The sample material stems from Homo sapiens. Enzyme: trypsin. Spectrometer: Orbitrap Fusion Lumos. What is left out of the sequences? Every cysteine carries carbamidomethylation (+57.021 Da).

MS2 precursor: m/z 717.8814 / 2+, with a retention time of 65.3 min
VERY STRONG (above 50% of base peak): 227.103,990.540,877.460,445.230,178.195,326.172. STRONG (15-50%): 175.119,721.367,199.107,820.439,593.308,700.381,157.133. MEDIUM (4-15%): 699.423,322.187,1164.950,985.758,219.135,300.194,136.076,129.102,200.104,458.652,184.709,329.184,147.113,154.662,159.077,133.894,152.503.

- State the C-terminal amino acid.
  Threonine (T).

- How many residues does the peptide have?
  14 residues.

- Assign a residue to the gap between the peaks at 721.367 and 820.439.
  The peaks are 99.072 apart, matching valine (V) with residue mass 99.068.

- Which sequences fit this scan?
  IAHAEAQVGLPEVT (confident)

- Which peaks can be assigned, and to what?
  157.133	a2
199.107	internal PE-CO
200.104	internal AQ
219.135	y2
227.103	internal PE
322.187	b3
326.172	internal PEV
445.230	y4
593.308	b6
721.367	b7
820.439	b8
877.460	b9
990.540	b10

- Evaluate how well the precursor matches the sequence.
  That is an error of -2.2 ppm, since the calculated m/z is 717.8830.

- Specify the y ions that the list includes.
  y2 and y4.

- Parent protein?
  Peroxisomal bifunctional enzyme (EHHADH, Q08426), residues 113 to 126.

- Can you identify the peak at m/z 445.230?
  The ion at m/z 445.230 is y4, corresponding to the last 4 residues (PEVT), charge 1+.